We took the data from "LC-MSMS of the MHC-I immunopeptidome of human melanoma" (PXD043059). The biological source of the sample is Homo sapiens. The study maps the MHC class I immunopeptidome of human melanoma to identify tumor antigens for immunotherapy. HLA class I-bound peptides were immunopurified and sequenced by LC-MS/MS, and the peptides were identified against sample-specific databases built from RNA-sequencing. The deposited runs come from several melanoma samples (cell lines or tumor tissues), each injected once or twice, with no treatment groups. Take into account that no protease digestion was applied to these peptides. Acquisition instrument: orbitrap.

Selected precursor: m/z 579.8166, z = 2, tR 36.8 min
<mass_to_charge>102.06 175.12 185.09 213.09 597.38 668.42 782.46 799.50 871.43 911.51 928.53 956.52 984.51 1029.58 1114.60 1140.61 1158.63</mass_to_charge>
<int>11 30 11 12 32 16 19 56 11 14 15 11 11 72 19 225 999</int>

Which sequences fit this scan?
ETENAGLRLR [almost certain]

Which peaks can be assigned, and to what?
  1158.63 parent
  1029.58 y9
  799.50 y7
  597.38 y5-NH3
  175.12 y1
  782.46 y7-NH3
  668.42 y6-NH3
  928.53 y8
  911.51 y8-NH3
  213.09 b2-H2O
  102.06 a1
  871.43 b8
  956.52 a9
  984.51 b9